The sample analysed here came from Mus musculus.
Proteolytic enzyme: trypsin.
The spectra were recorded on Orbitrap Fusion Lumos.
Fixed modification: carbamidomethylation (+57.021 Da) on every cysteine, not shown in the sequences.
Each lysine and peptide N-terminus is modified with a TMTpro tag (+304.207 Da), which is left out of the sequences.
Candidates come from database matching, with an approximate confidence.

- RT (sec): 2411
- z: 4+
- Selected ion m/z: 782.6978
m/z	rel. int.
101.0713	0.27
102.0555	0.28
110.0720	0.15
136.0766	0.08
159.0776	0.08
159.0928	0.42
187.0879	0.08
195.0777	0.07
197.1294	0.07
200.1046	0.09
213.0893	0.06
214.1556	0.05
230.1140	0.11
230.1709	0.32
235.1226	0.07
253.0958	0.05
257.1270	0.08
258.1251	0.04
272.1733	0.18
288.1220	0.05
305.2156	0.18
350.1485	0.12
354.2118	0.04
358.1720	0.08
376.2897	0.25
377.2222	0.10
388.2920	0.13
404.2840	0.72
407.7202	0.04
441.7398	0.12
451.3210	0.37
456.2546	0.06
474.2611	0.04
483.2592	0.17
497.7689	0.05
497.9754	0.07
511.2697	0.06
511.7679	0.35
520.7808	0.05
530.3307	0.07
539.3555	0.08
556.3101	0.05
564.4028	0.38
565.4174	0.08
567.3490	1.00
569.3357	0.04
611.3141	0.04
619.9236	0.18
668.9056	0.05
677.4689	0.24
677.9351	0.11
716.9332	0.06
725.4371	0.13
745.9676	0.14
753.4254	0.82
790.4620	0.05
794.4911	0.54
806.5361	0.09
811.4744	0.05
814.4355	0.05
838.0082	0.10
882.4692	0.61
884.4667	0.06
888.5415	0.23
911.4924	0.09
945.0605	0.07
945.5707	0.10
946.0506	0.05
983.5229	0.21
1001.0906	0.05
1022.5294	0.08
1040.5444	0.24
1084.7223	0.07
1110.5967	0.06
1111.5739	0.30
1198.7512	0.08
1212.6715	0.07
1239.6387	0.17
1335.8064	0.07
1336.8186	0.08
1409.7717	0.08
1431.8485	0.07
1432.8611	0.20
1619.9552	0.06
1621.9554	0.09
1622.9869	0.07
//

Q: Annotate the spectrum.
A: 451.3210 -> y1 +K; 564.4028 -> y2 +L; 806.5361 -> y4 +EI; 619.9236 -> y5^2 +K; 745.9676 -> y7^2 +HD; 794.4911 -> y8^2 +P; 838.0082 -> y9^2 +S; 888.5415 -> y10^2 +T; 945.0605 -> y11^2 +I; 404.2840 -> b1 +V; 567.3490 -> b2 +Y; 753.4254 -> b3 +W; 882.4692 -> b4 +E; 983.5229 -> b5 +T; 1040.5444 -> b6 +G; 1111.5739 -> b7 +A; 1239.6387 -> b8 +Q; 1336.8186 -> y6-NH3; 1022.5294 -> b6-H2O; 376.2897 -> a1; 539.3555 -> a2; 725.4371 -> a3; 159.0776 -> internal-TG; 200.1046 -> internal-AQ; 230.1140 -> internal-TGA; 253.0958 -> internal-HD; 257.1270 -> internal-GAQ; 288.1220 -> internal-ETG; 350.1485 -> internal-YW; 358.1720 -> internal-TGAQ; 790.4620 -> internal-DKEI; 814.4355 -> internal-HDKE; 911.4924 -> internal-PHDKE; 101.0713 -> immonium Q; 102.0555 -> immonium E; 110.0720 -> immonium H; 136.0766 -> immonium Y; 159.0928 -> immonium W; 305.2156 -> tag ion; 945.5707 -> y11^2 13C

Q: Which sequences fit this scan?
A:
* VYWETGAQITSPHDKEILK 0.99

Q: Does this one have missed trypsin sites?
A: Yes, 1: after K15.

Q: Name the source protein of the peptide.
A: Glucose 1,6-bisphosphate synthase (Pgm2l1, Q8CAA7), residues 186 to 204.